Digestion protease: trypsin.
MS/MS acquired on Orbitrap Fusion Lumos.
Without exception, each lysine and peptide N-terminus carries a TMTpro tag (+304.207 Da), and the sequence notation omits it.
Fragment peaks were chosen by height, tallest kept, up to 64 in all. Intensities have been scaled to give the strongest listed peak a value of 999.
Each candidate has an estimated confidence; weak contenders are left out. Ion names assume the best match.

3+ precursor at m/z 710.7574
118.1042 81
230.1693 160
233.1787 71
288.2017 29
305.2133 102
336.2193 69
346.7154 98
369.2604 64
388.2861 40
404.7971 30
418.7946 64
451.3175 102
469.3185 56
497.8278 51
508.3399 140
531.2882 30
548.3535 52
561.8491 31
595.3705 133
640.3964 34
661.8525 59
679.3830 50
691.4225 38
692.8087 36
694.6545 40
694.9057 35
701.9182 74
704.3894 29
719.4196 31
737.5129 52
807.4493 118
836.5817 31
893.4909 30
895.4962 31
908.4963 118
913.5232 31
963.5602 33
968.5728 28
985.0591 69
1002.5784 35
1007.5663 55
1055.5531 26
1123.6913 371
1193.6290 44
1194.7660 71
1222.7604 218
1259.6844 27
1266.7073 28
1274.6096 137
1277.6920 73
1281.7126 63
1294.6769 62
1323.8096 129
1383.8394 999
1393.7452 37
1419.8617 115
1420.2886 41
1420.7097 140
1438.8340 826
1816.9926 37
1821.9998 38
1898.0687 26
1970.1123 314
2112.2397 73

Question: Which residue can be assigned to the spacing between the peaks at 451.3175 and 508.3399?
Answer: The gap comes to 57.0224. The residue that fits is glycine (G), residue mass 57.0215.

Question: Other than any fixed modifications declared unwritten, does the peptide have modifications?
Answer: No, none to report.

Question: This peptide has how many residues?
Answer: 12 residues in total.

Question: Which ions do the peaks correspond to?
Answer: 305.2133 intact tag, 346.7154 y4^2, 369.2604 b1^2, 418.7946 b2^2, 451.3175 y1, 469.3185 b3^2, 497.8278 b4^2, 508.3399 y2, 595.3705 y3, 737.5129 b1, 807.4493 y5, 836.5817 b2, 908.4963 y6, 1007.5663 y7, 1123.6913 b5, 1193.6290 y9, 1194.7660 a6, 1222.7604 b6, 1294.6769 y10, 1323.8096 b7, 1393.7452 y11, 1438.8340 b8

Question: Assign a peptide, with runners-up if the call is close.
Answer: KVTGEVTDPSGK 99%